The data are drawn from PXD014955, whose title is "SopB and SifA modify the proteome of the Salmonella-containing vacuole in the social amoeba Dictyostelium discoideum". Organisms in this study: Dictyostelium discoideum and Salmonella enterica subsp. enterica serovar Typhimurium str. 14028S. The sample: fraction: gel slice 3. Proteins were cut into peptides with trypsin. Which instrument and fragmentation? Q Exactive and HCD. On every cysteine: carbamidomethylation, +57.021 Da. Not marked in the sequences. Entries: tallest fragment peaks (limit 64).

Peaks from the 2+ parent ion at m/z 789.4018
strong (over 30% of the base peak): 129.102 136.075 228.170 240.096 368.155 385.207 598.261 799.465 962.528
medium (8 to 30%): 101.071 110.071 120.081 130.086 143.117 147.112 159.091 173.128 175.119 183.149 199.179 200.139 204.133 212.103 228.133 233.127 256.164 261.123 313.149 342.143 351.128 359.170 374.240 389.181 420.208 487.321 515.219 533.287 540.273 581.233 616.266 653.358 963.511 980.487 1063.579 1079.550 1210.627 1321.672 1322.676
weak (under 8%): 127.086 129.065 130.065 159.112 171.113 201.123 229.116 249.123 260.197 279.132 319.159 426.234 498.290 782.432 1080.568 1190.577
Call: (-17.03)-QQQFTYPSQINIK
Chance of being right: 99%
Chemical formula: C72H108N18O22
Theoretical neutral mass: 1576.7886 Da
Precursor error: +0.3 ppm
Matched intensity: 64%
From protein: Actin-binding protein F (abpF, Q54ET6)
Neutral mass: 1576.789 Da
Order not shown by the fragments: Q1-Q2, P7-Q9
Peak labels: y1 at 147.112, y2 at 260.197, y3 at 374.240, y4 at 487.321, y7 at 799.465, y8 at 962.528, y9 at 1063.579, y10 at 1210.627, b2 at 240.096, b3 at 368.155, b4 at 515.219, b5 at 616.266, y1-H2O at 129.102, y1-NH3 at 130.086, y7-NH3 at 782.432, y11-NH3 at 1321.672, b3-NH3 at 351.128, b5-H2O at 598.261, a2 at 212.103, internal IN-CO at 200.139, internal IN at 228.133, internal YP-CO at 233.127, internal FT at 249.123, internal YP at 261.123, internal PSQ at 313.149, internal PSQI at 426.234, internal PSQIN at 540.273, internal PSQINI at 653.358, imm Q at 101.071, imm F at 120.081, imm Y at 136.075, y11-NH3 iso1 at 1322.676